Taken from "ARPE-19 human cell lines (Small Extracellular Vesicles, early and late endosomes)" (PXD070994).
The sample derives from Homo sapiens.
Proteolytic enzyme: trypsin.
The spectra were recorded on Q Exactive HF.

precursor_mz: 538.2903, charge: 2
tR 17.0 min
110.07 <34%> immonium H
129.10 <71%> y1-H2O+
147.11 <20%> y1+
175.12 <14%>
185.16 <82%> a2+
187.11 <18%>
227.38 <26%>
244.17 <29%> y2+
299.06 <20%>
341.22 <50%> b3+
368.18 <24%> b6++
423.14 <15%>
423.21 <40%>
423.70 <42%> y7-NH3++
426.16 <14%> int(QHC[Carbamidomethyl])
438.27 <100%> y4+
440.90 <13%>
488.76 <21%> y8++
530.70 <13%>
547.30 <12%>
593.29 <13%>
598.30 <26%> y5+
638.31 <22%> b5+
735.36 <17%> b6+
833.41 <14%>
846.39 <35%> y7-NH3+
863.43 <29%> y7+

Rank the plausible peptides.
VIQHC[Carbamidomethyl]PPPK [high]